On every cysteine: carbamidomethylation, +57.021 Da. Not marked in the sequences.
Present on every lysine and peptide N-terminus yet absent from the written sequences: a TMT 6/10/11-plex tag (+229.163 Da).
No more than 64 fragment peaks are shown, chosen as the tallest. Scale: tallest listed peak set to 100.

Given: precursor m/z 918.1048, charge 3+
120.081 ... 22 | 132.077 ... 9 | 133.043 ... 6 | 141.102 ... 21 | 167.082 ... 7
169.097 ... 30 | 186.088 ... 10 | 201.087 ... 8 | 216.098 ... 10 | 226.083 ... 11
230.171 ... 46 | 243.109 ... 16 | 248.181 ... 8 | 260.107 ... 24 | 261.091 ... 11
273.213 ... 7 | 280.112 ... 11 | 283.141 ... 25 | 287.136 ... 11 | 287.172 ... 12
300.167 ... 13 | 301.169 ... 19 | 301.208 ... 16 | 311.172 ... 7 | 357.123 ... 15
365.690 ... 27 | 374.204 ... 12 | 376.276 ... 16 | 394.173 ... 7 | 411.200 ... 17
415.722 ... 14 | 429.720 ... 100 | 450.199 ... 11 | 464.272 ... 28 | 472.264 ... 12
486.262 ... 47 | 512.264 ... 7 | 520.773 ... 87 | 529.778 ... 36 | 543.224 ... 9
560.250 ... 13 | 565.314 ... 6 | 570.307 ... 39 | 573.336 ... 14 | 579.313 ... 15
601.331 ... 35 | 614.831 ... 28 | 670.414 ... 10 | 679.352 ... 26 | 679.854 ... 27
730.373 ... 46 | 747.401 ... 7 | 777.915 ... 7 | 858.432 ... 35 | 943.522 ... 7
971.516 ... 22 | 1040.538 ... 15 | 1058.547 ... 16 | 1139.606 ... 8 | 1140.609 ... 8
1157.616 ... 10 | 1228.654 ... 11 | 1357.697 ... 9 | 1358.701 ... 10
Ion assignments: y5 (560.25), b1 +A (301.21), b2 +Y (464.27), b3 +H (601.33), b3^2+ (301.17), b4 +E (730.37), b4^2+ (365.69), b5 +Q (858.43), b5^2+ (429.72), b6 +L (971.52), b6^2+ (486.26), b7 +S (1058.55), b7^2+ (529.78), b8 +V (1157.62), b8^2+ (579.31), b9 +A (1228.65), b9^2+ (614.83), b10 +E (1357.70), b10^2+ (679.35), y2-18 (260.11), y2-17 (261.09), y5-17 (543.22), b7-18 (1040.54), b7-18^2+ (520.77), b8-18 (1139.61), b8-18^2+ (570.31), a1 (273.21), a3 (573.34), a6 (943.52), PA-28 internal (141.10), PA internal (169.10), NA internal (186.09), AE internal (201.09), TN internal (216.10), NQ internal (243.11), PAN internal (283.14), TNA internal (287.14), PANQ internal (411.20), F immonium (120.08), C(cam) immonium (133.04), intact tag (230.17), b10^2+ iso1 (679.85), b8-18 iso1 (1140.61), b10 iso1 (1358.70)
Matches: {"AYHEQLSVAEITNACFEPANQM": "99%"}
Theoretical neutral mass: 2751.2835 Da
Mass error: +3.3 ppm
Bond coverage: 11 of 21
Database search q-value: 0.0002
Neutral mass: 2751.293 Da
Cleavage: one end was not made by the enzyme

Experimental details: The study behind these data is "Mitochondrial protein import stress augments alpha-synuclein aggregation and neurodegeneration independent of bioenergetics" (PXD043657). Organism: Mus musculus. Sample details: material: spinal cord, Triton X-100 insoluble fraction; extract: 0.5% Triton X-100 insoluble fraction. The digest was prepared with trypsin. MS instrument: Orbitrap Fusion Lumos.